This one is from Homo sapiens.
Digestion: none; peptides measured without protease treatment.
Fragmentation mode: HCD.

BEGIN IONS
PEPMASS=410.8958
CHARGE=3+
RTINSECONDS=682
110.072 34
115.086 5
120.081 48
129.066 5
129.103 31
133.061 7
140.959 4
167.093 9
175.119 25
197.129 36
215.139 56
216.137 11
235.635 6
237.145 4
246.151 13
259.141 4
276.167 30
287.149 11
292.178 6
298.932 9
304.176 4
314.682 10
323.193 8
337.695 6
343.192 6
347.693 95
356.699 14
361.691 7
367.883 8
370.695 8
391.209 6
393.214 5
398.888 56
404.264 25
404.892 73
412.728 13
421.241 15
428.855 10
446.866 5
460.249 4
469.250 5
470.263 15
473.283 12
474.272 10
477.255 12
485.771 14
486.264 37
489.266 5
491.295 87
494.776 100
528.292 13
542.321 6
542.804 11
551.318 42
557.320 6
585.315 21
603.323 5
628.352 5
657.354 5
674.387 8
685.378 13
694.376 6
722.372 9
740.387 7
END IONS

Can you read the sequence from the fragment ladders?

For the precursor at m/z 410.8958 in charge state 3+, the neutral mass is 1229.666 Da.

For the y series, read from the C-terminus and start from water plus a proton (19.018):
y1 175.119: +156.101 = R
y2 276.167: +101.048 = T
y3 404.264: +128.097 = K
y4 491.295: +87.031 = S
y5 628.352: +137.057 = H
y6 685.378: +57.026 = G
What remains between the final y ion and the whole peptide (MH+)? 545.29 = a gap of unknown composition

b ions, from the N-terminus, starting at a proton (1.007):
b? 603.323: +602.316 = a gap of unknown composition
b? 740.387: +137.064 = H

That gives [545.29 Da]GHSKTR; these steps do not settle the rest.

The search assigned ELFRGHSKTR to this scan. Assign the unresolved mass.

545.29 Da is ELFR, whose residues add up to 545.296.
Whole peptide: calculated 1229.663 Da, measured 1229.666.

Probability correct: 0.99
Assignments: {"y1 +R": 175.119, "y2 +T": 276.167, "y3 +K": 404.264, "y4 +S": 491.295, "y4^2": 246.151, "y5 +H": 628.352, "y5^2": 314.682, "y6 +G": 685.378, "y6^2": 343.192, "y7^2 +R": 421.241, "y8^2 +F": 494.776, "y9^2 +L": 551.318, "y9^3": 367.883, "b5": 603.323, "b6 +H": 740.387, "b6^2": 370.695, "y2-NH3": 259.141, "y4-H2O": 473.283, "y4-NH3": 474.272, "y4-H2O^2": 237.145, "y7-NH3^2": 412.728, "y8-H2O^2": 485.771, "y8-NH3^2": 486.264, "y9-NH3^2": 542.804, "b4-H2O": 528.292, "b5-H2O": 585.315, "b6-H2O": 722.372, "b6-H2O^2": 361.691, "b8-H2O^2": 469.250, "a2": 215.139, "precursor-H2O^3": 404.892, "internal FR": 304.176, "Imm-H": 110.072, "Imm-F": 120.081}